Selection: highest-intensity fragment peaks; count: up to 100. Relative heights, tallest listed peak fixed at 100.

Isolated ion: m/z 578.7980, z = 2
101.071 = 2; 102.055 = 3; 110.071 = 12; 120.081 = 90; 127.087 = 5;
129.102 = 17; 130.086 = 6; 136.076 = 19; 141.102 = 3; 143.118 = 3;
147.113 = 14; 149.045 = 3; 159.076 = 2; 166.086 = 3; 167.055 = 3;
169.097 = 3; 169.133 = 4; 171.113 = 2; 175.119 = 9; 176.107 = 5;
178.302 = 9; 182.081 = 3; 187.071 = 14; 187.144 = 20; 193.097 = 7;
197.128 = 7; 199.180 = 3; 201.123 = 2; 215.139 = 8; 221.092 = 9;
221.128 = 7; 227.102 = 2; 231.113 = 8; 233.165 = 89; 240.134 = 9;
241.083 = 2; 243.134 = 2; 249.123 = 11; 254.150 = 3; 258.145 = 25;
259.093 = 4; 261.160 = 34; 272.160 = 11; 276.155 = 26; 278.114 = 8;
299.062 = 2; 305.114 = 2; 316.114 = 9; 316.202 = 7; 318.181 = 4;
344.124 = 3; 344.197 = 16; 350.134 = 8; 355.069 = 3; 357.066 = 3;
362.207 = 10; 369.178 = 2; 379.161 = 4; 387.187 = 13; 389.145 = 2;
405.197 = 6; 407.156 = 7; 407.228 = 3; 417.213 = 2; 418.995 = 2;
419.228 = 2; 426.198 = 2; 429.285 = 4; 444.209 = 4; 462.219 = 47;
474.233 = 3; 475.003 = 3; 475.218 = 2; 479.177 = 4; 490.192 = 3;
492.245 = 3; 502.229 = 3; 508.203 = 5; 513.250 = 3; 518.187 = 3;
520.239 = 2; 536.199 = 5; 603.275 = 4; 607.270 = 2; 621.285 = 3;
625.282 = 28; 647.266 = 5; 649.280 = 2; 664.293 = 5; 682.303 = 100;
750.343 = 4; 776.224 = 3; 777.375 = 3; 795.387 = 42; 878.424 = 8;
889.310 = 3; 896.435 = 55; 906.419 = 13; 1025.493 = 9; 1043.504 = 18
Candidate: IFTLGYGEEK
ID confidence: 99%
Modified residues: none
Monoisotopic mass: 1155.5812 Da
Mass error: +0.2 ppm
Explained intensity: 81%
Peak assignments:
102.055 Imm-E
120.081 Imm-F
129.102 y1-H2O
130.086 y1-NH3
136.076 Imm-Y
143.118 int LG-CO
147.113 y1
159.076 int GE-CO
171.113 int LG
187.071 int GE
187.144 int TL-CO
193.097 int GY-CO
197.128 int TL-H2O
215.139 int TL
221.092 int GY
221.128 int FT-CO
231.113 int FT-H2O
233.165 a2
241.083 int EE-H2O
249.123 int FT
254.150 int TLG-H2O
258.145 y2-H2O
259.093 int EE
261.160 b2
272.160 int TLG
276.155 y2
278.114 int GYG
316.114 int GEE
344.197 b3-H2O
350.134 int YGE
362.207 b3
387.187 y3-H2O
405.197 y3
407.156 int GYGE
419.228 int FTLG
444.209 y4-H2O
462.219 y4
479.177 int YGEE
513.250 y9-H2O++
607.270 y5-H2O
625.282 y5
664.293 y6-H2O
682.303 y6
777.375 y7-H2O
795.387 y7
878.424 y8-H2O
896.435 y8
1025.493 y9-H2O
1043.504 y9

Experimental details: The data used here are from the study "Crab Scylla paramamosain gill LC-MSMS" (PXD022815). The sample originates from Scylla paramamosain. Digestion of the proteins employed trypsin. Measured on Orbitrap Fusion Lumos (HCD).